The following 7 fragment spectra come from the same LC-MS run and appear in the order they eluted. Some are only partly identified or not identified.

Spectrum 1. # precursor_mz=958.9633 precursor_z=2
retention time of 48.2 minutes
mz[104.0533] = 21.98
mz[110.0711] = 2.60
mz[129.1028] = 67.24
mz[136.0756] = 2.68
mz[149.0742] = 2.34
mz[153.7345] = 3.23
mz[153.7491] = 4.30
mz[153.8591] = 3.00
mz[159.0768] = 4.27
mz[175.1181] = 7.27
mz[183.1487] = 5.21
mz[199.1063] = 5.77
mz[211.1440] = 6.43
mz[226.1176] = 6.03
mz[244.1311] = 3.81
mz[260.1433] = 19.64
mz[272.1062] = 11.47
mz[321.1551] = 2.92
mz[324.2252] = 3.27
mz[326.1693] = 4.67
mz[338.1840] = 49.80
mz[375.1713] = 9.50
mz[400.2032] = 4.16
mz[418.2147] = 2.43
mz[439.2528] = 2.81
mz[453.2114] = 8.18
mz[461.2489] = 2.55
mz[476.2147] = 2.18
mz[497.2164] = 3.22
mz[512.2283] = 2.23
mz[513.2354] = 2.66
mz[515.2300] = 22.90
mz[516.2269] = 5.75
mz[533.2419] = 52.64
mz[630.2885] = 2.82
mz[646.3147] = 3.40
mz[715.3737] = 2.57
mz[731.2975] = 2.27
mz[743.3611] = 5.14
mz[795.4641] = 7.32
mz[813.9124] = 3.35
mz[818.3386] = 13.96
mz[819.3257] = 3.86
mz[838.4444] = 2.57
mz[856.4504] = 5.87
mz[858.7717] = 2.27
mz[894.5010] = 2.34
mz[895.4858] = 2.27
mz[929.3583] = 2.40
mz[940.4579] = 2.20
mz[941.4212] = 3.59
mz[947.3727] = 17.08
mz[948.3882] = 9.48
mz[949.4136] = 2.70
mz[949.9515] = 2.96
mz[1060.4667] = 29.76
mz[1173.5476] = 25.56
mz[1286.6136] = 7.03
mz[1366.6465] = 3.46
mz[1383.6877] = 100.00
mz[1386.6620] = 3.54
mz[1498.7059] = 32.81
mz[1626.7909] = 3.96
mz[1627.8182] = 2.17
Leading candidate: GTMKDPIIIESYDDYR at M+1
Conf.: 99%
Other possibilities: nothing close
Fragment ions:
mz[104.0533] = 21.98 <Imm-M>
mz[110.0711] = 2.60 <?>
mz[129.1028] = 67.24 <?>
mz[136.0756] = 2.68 <Imm-Y>
mz[149.0742] = 2.34 <?>
mz[153.7345] = 3.23 <?>
mz[153.7491] = 4.30 <?>
mz[153.8591] = 3.00 <?>
mz[159.0768] = 4.27 <b2>
mz[175.1181] = 7.27 <y1>
mz[183.1487] = 5.21 <PI-CO internal>
mz[199.1063] = 5.77 <?>
mz[211.1440] = 6.43 <PI internal>
mz[226.1176] = 6.03 <?>
mz[244.1311] = 3.81 <KD internal>
mz[260.1433] = 19.64 <MK internal>
mz[272.1062] = 11.47 <b3-H2O>
mz[321.1551] = 2.92 <y2-NH3>
mz[324.2252] = 3.27 <?>
mz[326.1693] = 4.67 <DPI internal>
mz[338.1840] = 49.80 <y2>
mz[375.1713] = 9.50 <MKD internal>
mz[400.2032] = 4.16 <b4-H2O>
mz[418.2147] = 2.43 <b4>
mz[439.2528] = 2.81 <DPII internal>
mz[453.2114] = 8.18 <y3>
mz[461.2489] = 2.55 <?>
mz[476.2147] = 2.18 <TMKD internal>
mz[497.2164] = 3.22 <?>
mz[512.2283] = 2.23 <?>
mz[513.2354] = 2.66 <?>
mz[515.2300] = 22.90 <b5-H2O>
mz[516.2269] = 5.75 <?>
mz[533.2419] = 52.64 <b5>
mz[630.2885] = 2.82 <b6>
mz[646.3147] = 3.40 <?>
mz[715.3737] = 2.57 <?>
mz[731.2975] = 2.27 <y5>
mz[743.3611] = 5.14 <b7>
mz[795.4641] = 7.32 <?>
mz[813.9124] = 3.35 <y13 2+>
mz[818.3386] = 13.96 <y6>
mz[819.3257] = 3.86 <?>
mz[838.4444] = 2.57 <b8-H2O>
mz[856.4504] = 5.87 <b8>
mz[858.7717] = 2.27 <?>
mz[894.5010] = 2.34 <?>
mz[895.4858] = 2.27 <?>
mz[929.3583] = 2.40 <y7-H2O>
mz[940.4579] = 2.20 <?>
mz[941.4212] = 3.59 <?>
mz[947.3727] = 17.08 <y7>
mz[948.3882] = 9.48 <?>
mz[949.4136] = 2.70 <?>
mz[949.9515] = 2.96 <prec-NH3 2+>
mz[1060.4667] = 29.76 <y8>
mz[1173.5476] = 25.56 <y9>
mz[1286.6136] = 7.03 <y10>
mz[1366.6465] = 3.46 <y11-NH3>
mz[1383.6877] = 100.00 <y11>
mz[1386.6620] = 3.54 <?>
mz[1498.7059] = 32.81 <y12>
mz[1626.7909] = 3.96 <y13>
mz[1627.8182] = 2.17 <?>

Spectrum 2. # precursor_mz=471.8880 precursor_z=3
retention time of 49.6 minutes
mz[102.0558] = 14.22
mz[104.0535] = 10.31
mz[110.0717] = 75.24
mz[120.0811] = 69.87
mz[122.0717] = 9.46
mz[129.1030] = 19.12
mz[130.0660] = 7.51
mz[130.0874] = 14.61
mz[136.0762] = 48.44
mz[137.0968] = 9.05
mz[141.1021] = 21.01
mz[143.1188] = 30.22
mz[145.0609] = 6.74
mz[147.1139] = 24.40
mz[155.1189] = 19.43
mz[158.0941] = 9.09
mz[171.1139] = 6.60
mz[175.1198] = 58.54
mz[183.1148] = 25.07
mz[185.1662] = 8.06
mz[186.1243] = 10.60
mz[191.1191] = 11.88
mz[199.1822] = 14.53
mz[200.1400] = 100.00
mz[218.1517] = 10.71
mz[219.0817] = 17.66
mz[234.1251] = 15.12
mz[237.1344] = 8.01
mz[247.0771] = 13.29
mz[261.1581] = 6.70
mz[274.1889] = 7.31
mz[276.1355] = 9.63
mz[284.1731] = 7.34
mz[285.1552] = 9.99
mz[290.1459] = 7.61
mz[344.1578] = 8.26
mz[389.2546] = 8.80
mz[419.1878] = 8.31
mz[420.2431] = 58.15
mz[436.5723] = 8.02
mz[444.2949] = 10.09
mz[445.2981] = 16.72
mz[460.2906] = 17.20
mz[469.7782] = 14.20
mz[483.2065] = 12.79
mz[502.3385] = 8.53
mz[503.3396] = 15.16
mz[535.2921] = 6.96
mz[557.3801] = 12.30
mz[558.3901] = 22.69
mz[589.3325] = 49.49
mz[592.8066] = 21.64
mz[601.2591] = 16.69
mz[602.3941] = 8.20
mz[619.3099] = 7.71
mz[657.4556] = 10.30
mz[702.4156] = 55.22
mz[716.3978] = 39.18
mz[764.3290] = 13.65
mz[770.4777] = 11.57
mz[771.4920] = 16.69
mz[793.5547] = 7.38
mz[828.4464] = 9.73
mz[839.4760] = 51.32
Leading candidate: NFAFGLYN[Deamidated]DSHK
Conf.: 40%
Other possibilities: other 60%
Fragment ions:
mz[102.0558] = 14.22 <?>
mz[104.0535] = 10.31 <?>
mz[110.0717] = 75.24 <Imm-H>
mz[120.0811] = 69.87 <Imm-F>
mz[122.0717] = 9.46 <?>
mz[129.1030] = 19.12 <y1-H2O>
mz[130.0660] = 7.51 <?>
mz[130.0874] = 14.61 <y1-NH3>
mz[136.0762] = 48.44 <Imm-Y>
mz[137.0968] = 9.05 <?>
mz[141.1021] = 21.01 <?>
mz[143.1188] = 30.22 <?>
mz[145.0609] = 6.74 <?>
mz[147.1139] = 24.40 <y1>
mz[155.1189] = 19.43 <?>
mz[158.0941] = 9.09 <?>
mz[171.1139] = 6.60 <?>
mz[175.1198] = 58.54 <?>
mz[183.1148] = 25.07 <?>
mz[185.1662] = 8.06 <?>
mz[186.1243] = 10.60 <?>
mz[191.1191] = 11.88 <?>
mz[199.1822] = 14.53 <?>
mz[200.1400] = 100.00 <?>
mz[218.1517] = 10.71 <?>
mz[219.0817] = 17.66 <?>
mz[234.1251] = 15.12 <a2>
mz[237.1344] = 8.01 <?>
mz[247.0771] = 13.29 <?>
mz[261.1581] = 6.70 <?>
mz[274.1889] = 7.31 <?>
mz[276.1355] = 9.63 <AFG internal>
mz[284.1731] = 7.34 <y2>
mz[285.1552] = 9.99 <?>
mz[290.1459] = 7.61 <?>
mz[344.1578] = 8.26 <?>
mz[389.2546] = 8.80 <?>
mz[419.1878] = 8.31 <?>
mz[420.2431] = 58.15 <?>
mz[436.5723] = 8.02 <?>
mz[444.2949] = 10.09 <?>
mz[445.2981] = 16.72 <?>
mz[460.2906] = 17.20 <?>
mz[469.7782] = 14.20 <?>
mz[483.2065] = 12.79 <?>
mz[502.3385] = 8.53 <?>
mz[503.3396] = 15.16 <?>
mz[535.2921] = 6.96 <?>
mz[557.3801] = 12.30 <?>
mz[558.3901] = 22.69 <?>
mz[589.3325] = 49.49 <?>
mz[592.8066] = 21.64 <?>
mz[601.2591] = 16.69 <y5>
mz[602.3941] = 8.20 <?>
mz[619.3099] = 7.71 <?>
mz[657.4556] = 10.30 <?>
mz[702.4156] = 55.22 <?>
mz[716.3978] = 39.18 <?>
mz[764.3290] = 13.65 <y6>
mz[770.4777] = 11.57 <?>
mz[771.4920] = 16.69 <?>
mz[793.5547] = 7.38 <?>
mz[828.4464] = 9.73 <?>
mz[839.4760] = 51.32 <?>

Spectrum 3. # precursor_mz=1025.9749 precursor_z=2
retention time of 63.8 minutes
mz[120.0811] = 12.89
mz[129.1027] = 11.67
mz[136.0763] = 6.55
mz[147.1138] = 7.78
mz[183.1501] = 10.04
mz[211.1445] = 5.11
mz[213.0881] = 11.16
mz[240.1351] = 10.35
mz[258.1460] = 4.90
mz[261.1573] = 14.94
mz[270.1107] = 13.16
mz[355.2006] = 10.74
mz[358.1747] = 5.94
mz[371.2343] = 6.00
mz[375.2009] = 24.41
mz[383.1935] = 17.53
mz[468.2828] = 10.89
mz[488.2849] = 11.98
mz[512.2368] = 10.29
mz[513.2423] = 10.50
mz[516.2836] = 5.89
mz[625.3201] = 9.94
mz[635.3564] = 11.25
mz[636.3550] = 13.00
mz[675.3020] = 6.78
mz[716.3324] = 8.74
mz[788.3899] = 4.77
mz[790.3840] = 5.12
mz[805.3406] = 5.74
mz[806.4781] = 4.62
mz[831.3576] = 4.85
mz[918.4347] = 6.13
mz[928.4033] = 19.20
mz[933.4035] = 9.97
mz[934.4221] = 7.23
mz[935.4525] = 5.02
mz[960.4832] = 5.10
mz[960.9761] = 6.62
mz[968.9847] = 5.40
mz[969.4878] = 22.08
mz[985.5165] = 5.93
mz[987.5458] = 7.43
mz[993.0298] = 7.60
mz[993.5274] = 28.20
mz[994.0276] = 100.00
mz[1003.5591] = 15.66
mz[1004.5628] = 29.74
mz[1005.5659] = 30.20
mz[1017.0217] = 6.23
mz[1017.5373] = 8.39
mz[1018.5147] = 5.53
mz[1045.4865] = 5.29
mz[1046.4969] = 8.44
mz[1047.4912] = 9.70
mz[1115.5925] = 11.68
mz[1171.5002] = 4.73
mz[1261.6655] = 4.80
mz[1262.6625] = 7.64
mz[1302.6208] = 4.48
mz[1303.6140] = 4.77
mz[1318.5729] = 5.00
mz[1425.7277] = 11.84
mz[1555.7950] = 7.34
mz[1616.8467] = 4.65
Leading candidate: GSILAYQFENPN[Deamidated]GSDFYK
Conf.: 90%
Other possibilities: nothing close
Fragment ions:
mz[120.0811] = 12.89 <Imm-F>
mz[129.1027] = 11.67 <y1-H2O>
mz[136.0763] = 6.55 <Imm-Y>
mz[147.1138] = 7.78 <y1>
mz[183.1501] = 10.04 <?>
mz[211.1445] = 5.11 <?>
mz[213.0881] = 11.16 <?>
mz[240.1351] = 10.35 <b3-H2O>
mz[258.1460] = 4.90 <b3>
mz[261.1573] = 14.94 <?>
mz[270.1107] = 13.16 <?>
mz[355.2006] = 10.74 <?>
mz[358.1747] = 5.94 <?>
mz[371.2343] = 6.00 <b4>
mz[375.2009] = 24.41 <?>
mz[383.1935] = 17.53 <?>
mz[468.2828] = 10.89 <?>
mz[488.2849] = 11.98 <?>
mz[512.2368] = 10.29 <?>
mz[513.2423] = 10.50 <?>
mz[516.2836] = 5.89 <?>
mz[625.3201] = 9.94 <?>
mz[635.3564] = 11.25 <?>
mz[636.3550] = 13.00 <?>
mz[675.3020] = 6.78 <?>
mz[716.3324] = 8.74 <y6>
mz[788.3899] = 4.77 <?>
mz[790.3840] = 5.12 <?>
mz[805.3406] = 5.74 <y13 2+>
mz[806.4781] = 4.62 <?>
mz[831.3576] = 4.85 <y7>
mz[918.4347] = 6.13 <?>
mz[928.4033] = 19.20 <y8>
mz[933.4035] = 9.97 <?>
mz[934.4221] = 7.23 <?>
mz[935.4525] = 5.02 <?>
mz[960.4832] = 5.10 <?>
mz[960.9761] = 6.62 <?>
mz[968.9847] = 5.40 <?>
mz[969.4878] = 22.08 <?>
mz[985.5165] = 5.93 <?>
mz[987.5458] = 7.43 <?>
mz[993.0298] = 7.60 <?>
mz[993.5274] = 28.20 <?>
mz[994.0276] = 100.00 <?>
mz[1003.5591] = 15.66 <?>
mz[1004.5628] = 29.74 <?>
mz[1005.5659] = 30.20 <?>
mz[1017.0217] = 6.23 <?>
mz[1017.5373] = 8.39 <?>
mz[1018.5147] = 5.53 <?>
mz[1045.4865] = 5.29 <?>
mz[1046.4969] = 8.44 <?>
mz[1047.4912] = 9.70 <?>
mz[1115.5925] = 11.68 <?>
mz[1171.5002] = 4.73 <y10>
mz[1261.6655] = 4.80 <?>
mz[1262.6625] = 7.64 <?>
mz[1302.6208] = 4.48 <?>
mz[1303.6140] = 4.77 <?>
mz[1318.5729] = 5.00 <y11>
mz[1425.7277] = 11.84 <?>
mz[1555.7950] = 7.34 <?>
mz[1616.8467] = 4.65 <?>

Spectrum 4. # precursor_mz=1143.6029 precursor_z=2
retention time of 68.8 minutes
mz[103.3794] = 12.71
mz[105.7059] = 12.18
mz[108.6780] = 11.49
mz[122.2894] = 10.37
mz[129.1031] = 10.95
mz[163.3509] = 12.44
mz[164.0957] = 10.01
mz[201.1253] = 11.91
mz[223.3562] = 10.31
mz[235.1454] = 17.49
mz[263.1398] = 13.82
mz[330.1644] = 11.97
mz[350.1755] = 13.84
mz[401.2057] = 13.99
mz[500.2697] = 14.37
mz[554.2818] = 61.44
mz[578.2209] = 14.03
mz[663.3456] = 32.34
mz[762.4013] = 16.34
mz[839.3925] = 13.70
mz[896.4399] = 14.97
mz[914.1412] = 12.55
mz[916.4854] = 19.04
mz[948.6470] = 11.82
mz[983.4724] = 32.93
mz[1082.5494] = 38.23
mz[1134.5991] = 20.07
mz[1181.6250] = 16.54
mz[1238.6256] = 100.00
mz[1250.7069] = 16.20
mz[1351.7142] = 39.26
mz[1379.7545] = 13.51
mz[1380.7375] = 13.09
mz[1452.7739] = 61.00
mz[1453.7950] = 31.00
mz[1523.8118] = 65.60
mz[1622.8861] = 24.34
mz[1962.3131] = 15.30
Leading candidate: YVSLEAVATIGVVSNIDHQNR at M+1
Conf.: 99%
Other possibilities: nothing close
Fragment ions:
mz[103.3794] = 12.71 <?>
mz[105.7059] = 12.18 <?>
mz[108.6780] = 11.49 <?>
mz[122.2894] = 10.37 <?>
mz[129.1031] = 10.95 <?>
mz[163.3509] = 12.44 <?>
mz[164.0957] = 10.01 <?>
mz[201.1253] = 11.91 <SL internal>
mz[223.3562] = 10.31 <?>
mz[235.1454] = 17.49 <a2>
mz[263.1398] = 13.82 <b2>
mz[330.1644] = 11.97 <?>
mz[350.1755] = 13.84 <b3>
mz[401.2057] = 13.99 <SLEA internal>
mz[500.2697] = 14.37 <?>
mz[554.2818] = 61.44 <y4>
mz[578.2209] = 14.03 <?>
mz[663.3456] = 32.34 <b6>
mz[762.4013] = 16.34 <b7>
mz[839.3925] = 13.70 <?>
mz[896.4399] = 14.97 <y7>
mz[914.1412] = 12.55 <?>
mz[916.4854] = 19.04 <b9-H2O>
mz[948.6470] = 11.82 <?>
mz[983.4724] = 32.93 <y8>
mz[1082.5494] = 38.23 <y9>
mz[1134.5991] = 20.07 <prec-NH3 2+>
mz[1181.6250] = 16.54 <y10>
mz[1238.6256] = 100.00 <y11>
mz[1250.7069] = 16.20 <?>
mz[1351.7142] = 39.26 <y12>
mz[1379.7545] = 13.51 <?>
mz[1380.7375] = 13.09 <?>
mz[1452.7739] = 61.00 <y13>
mz[1453.7950] = 31.00 <?>
mz[1523.8118] = 65.60 <y14>
mz[1622.8861] = 24.34 <y15>
mz[1962.3131] = 15.30 <?>

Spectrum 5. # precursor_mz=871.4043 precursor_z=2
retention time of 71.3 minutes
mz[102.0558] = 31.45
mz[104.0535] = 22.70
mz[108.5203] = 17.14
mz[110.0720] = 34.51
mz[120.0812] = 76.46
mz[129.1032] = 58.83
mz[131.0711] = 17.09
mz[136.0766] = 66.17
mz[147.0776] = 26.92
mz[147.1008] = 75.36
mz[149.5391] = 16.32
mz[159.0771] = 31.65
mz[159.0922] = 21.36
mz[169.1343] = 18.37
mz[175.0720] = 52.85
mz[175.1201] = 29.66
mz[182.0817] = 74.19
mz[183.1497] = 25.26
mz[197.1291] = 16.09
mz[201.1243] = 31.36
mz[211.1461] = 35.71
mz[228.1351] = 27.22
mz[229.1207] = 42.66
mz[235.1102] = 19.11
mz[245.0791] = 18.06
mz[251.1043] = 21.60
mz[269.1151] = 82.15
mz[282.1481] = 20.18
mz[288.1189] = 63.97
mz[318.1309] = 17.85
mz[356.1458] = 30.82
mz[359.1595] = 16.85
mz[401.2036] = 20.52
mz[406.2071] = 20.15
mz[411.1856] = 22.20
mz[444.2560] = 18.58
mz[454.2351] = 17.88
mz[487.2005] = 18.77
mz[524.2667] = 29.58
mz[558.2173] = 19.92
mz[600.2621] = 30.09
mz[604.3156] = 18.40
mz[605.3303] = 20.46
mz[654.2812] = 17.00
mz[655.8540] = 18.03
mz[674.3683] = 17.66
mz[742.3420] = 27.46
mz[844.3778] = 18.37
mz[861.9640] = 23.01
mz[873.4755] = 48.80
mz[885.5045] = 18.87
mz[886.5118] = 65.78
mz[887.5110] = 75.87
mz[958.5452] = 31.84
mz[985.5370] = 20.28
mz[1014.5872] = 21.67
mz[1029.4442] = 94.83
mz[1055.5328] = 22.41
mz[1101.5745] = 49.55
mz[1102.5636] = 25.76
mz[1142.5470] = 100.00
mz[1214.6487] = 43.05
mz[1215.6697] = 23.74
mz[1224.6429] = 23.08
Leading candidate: TGEIAAGDEANILMSSY
Conf.: 99%
Other possibilities: nothing close
Fragment ions:
mz[102.0558] = 31.45 <Imm-E>
mz[104.0535] = 22.70 <Imm-M>
mz[108.5203] = 17.14 <?>
mz[110.0720] = 34.51 <?>
mz[120.0812] = 76.46 <?>
mz[129.1032] = 58.83 <?>
mz[131.0711] = 17.09 <?>
mz[136.0766] = 66.17 <Imm-Y>
mz[147.0776] = 26.92 <?>
mz[147.1008] = 75.36 <?>
mz[149.5391] = 16.32 <?>
mz[159.0771] = 31.65 <b2>
mz[159.0922] = 21.36 <?>
mz[169.1343] = 18.37 <?>
mz[175.0720] = 52.85 <?>
mz[175.1201] = 29.66 <?>
mz[182.0817] = 74.19 <y1>
mz[183.1497] = 25.26 <?>
mz[197.1291] = 16.09 <?>
mz[201.1243] = 31.36 <?>
mz[211.1461] = 35.71 <?>
mz[228.1351] = 27.22 <?>
mz[229.1207] = 42.66 <?>
mz[235.1102] = 19.11 <?>
mz[245.0791] = 18.06 <?>
mz[251.1043] = 21.60 <y2-H2O>
mz[269.1151] = 82.15 <y2>
mz[282.1481] = 20.18 <?>
mz[288.1189] = 63.97 <b3>
mz[318.1309] = 17.85 <?>
mz[356.1458] = 30.82 <y3>
mz[359.1595] = 16.85 <?>
mz[401.2036] = 20.52 <b4>
mz[406.2071] = 20.15 <?>
mz[411.1856] = 22.20 <?>
mz[444.2560] = 18.58 <?>
mz[454.2351] = 17.88 <b5-H2O>
mz[487.2005] = 18.77 <?>
mz[524.2667] = 29.58 <?>
mz[558.2173] = 19.92 <?>
mz[600.2621] = 30.09 <y5>
mz[604.3156] = 18.40 <?>
mz[605.3303] = 20.46 <?>
mz[654.2812] = 17.00 <?>
mz[655.8540] = 18.03 <?>
mz[674.3683] = 17.66 <?>
mz[742.3420] = 27.46 <?>
mz[844.3778] = 18.37 <b9>
mz[861.9640] = 23.01 <?>
mz[873.4755] = 48.80 <?>
mz[885.5045] = 18.87 <?>
mz[886.5118] = 65.78 <?>
mz[887.5110] = 75.87 <?>
mz[958.5452] = 31.84 <?>
mz[985.5370] = 20.28 <?>
mz[1014.5872] = 21.67 <?>
mz[1029.4442] = 94.83 <b11>
mz[1055.5328] = 22.41 <?>
mz[1101.5745] = 49.55 <?>
mz[1102.5636] = 25.76 <?>
mz[1142.5470] = 100.00 <b12>
mz[1214.6487] = 43.05 <?>
mz[1215.6697] = 23.74 <?>
mz[1224.6429] = 23.08 <?>

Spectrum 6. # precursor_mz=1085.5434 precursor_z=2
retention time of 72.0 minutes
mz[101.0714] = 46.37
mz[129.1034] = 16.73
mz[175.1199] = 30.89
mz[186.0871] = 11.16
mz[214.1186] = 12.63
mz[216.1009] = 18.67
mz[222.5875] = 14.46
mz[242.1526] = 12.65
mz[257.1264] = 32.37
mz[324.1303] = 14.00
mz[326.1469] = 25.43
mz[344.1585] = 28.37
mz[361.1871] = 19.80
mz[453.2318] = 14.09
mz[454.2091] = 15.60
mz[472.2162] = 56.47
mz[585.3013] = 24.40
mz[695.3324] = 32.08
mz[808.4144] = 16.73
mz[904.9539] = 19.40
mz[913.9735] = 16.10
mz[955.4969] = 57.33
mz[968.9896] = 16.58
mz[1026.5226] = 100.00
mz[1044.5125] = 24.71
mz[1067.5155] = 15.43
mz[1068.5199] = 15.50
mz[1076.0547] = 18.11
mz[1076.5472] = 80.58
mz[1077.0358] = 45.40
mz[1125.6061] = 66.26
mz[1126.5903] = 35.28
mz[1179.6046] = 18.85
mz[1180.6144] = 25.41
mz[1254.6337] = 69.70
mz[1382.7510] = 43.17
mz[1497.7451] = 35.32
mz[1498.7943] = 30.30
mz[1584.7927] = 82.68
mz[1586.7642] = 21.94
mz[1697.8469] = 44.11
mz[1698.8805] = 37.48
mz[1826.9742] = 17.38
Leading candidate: NTQQLSDKEVAFINQFMR at M+1
Conf.: 99%
Other possibilities: nothing close
Fragment ions:
mz[101.0714] = 46.37 <Imm-Q>
mz[129.1034] = 16.73 <?>
mz[175.1199] = 30.89 <y1>
mz[186.0871] = 11.16 <?>
mz[214.1186] = 12.63 <?>
mz[216.1009] = 18.67 <b2>
mz[222.5875] = 14.46 <?>
mz[242.1526] = 12.65 <QL internal>
mz[257.1264] = 32.37 <QQ internal>
mz[324.1303] = 14.00 <?>
mz[326.1469] = 25.43 <b3-H2O>
mz[344.1585] = 28.37 <b3>
mz[361.1871] = 19.80 <?>
mz[453.2318] = 14.09 <y3>
mz[454.2091] = 15.60 <b4-H2O>
mz[472.2162] = 56.47 <b4>
mz[585.3013] = 24.40 <b5>
mz[695.3324] = 32.08 <y5>
mz[808.4144] = 16.73 <y6>
mz[904.9539] = 19.40 <y15-NH3 2+>
mz[913.9735] = 16.10 <?>
mz[955.4969] = 57.33 <y7>
mz[968.9896] = 16.58 <y16-NH3 2+>
mz[1026.5226] = 100.00 <y8>
mz[1044.5125] = 24.71 <b9>
mz[1067.5155] = 15.43 <?>
mz[1068.5199] = 15.50 <?>
mz[1076.0547] = 18.11 <prec-H2O 2+>
mz[1076.5472] = 80.58 <prec-NH3 2+>
mz[1077.0358] = 45.40 <?>
mz[1125.6061] = 66.26 <y9>
mz[1126.5903] = 35.28 <?>
mz[1179.6046] = 18.85 <?>
mz[1180.6144] = 25.41 <?>
mz[1254.6337] = 69.70 <y10>
mz[1382.7510] = 43.17 <y11>
mz[1497.7451] = 35.32 <y12>
mz[1498.7943] = 30.30 <?>
mz[1584.7927] = 82.68 <y13>
mz[1586.7642] = 21.94 <?>
mz[1697.8469] = 44.11 <y14>
mz[1698.8805] = 37.48 <b15-H2O>
mz[1826.9742] = 17.38 <?>

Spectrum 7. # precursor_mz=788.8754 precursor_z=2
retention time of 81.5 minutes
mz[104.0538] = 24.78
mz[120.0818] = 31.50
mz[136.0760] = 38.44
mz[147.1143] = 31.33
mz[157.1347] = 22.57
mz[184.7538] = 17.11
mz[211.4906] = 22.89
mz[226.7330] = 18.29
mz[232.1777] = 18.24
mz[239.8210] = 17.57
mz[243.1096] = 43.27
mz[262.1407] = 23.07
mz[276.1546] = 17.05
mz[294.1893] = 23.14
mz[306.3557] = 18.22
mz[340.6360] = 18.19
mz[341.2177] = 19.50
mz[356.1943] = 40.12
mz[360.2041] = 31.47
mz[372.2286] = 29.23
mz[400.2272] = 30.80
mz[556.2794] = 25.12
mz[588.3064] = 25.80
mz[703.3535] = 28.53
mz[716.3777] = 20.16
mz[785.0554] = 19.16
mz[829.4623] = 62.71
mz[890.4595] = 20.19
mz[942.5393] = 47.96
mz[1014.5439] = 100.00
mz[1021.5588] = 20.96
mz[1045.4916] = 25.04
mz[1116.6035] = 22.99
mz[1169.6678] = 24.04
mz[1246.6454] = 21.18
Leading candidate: AN[Deamidated]GSMTPTLFFFDK
Conf.: 70%
Other possibilities: other 30%
Fragment ions:
mz[104.0538] = 24.78 <Imm-M>
mz[120.0818] = 31.50 <Imm-F>
mz[136.0760] = 38.44 <?>
mz[147.1143] = 31.33 <y1>
mz[157.1347] = 22.57 <?>
mz[184.7538] = 17.11 <?>
mz[211.4906] = 22.89 <?>
mz[226.7330] = 18.29 <?>
mz[232.1777] = 18.24 <?>
mz[239.8210] = 17.57 <?>
mz[243.1096] = 43.27 <?>
mz[262.1407] = 23.07 <y2>
mz[276.1546] = 17.05 <?>
mz[294.1893] = 23.14 <?>
mz[306.3557] = 18.22 <?>
mz[340.6360] = 18.19 <?>
mz[341.2177] = 19.50 <?>
mz[356.1943] = 40.12 <?>
mz[360.2041] = 31.47 <?>
mz[372.2286] = 29.23 <?>
mz[400.2272] = 30.80 <?>
mz[556.2794] = 25.12 <y4>
mz[588.3064] = 25.80 <?>
mz[703.3535] = 28.53 <y5>
mz[716.3777] = 20.16 <?>
mz[785.0554] = 19.16 <?>
mz[829.4623] = 62.71 <?>
mz[890.4595] = 20.19 <?>
mz[942.5393] = 47.96 <?>
mz[1014.5439] = 100.00 <y8>
mz[1021.5588] = 20.96 <?>
mz[1045.4916] = 25.04 <?>
mz[1116.6035] = 22.99 <?>
mz[1169.6678] = 24.04 <?>
mz[1246.6454] = 21.18 <y10>

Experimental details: Biological source: Saccharomyces cerevisiae. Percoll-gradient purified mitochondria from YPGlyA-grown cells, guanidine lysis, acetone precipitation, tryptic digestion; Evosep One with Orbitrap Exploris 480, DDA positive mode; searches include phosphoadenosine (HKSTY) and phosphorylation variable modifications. Recorded for this sample: material: mitochondria; genotype: wild type; method: Orbitrap Exploris 480, DDA positive mode. The digest was prepared with trypsin. MS2 fragmentation method: HCD.